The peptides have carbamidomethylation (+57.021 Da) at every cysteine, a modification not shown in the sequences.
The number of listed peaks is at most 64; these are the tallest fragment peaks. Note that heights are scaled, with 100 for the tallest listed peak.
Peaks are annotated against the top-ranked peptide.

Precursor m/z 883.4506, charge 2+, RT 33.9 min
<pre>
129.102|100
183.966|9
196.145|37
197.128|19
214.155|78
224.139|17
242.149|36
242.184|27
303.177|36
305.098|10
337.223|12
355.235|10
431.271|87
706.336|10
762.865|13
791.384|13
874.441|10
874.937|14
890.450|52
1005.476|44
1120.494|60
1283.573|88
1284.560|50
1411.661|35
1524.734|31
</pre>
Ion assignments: 431.271 = y3, 791.384 = y6, 890.450 = y7, 1005.476 = y8, 1120.494 = y9, 1283.573 = y10, 1411.661 = y11, 706.336 = y11^2, 1524.734 = y12, 762.865 = y12^2, 242.149 = b2, 355.235 = b3, 129.102 = y1-H2O, 224.139 = b2-H2O, 337.223 = b3-H2O, 214.155 = a2, 874.441 = parent-H2O^2, 874.937 = parent-NH3^2, 242.184 = int(LK)
Leading candidate: QILKYDDVMNDQRK
How sure: 99%
Elemental formula: C75H124N22O25S
Monoisotopic mass: 1764.8829 Da
Mass error: +2.1 ppm
Intensity explained: 82%
Backbone bonds with an ion: 8 of 13
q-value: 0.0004
Observed mass: 1764.887 Da

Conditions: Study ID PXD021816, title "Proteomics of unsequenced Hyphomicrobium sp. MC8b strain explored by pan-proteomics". The analysed material came from Hyphomicrobium sp. MC8b. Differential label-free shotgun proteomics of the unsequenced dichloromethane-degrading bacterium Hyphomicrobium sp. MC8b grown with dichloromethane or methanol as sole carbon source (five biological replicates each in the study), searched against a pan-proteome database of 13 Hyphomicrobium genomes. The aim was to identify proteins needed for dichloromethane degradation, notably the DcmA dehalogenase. Cell pellets lysed in LDS buffer with bead beating; short SDS-PAGE, single gel band in-gel trypsin digestion; nanoLC C18 90-min gradient on Q Exactive HF, Top20 data-dependent HCD, label-free quantification. Recorded for this sample: strain: MC8b; material: cells; medium: mineral minimal medium; time: exponential phase; genome: PRJEB40967. The enzyme used for digestion was trypsin. Acquisition instrument: Q Exactive HF.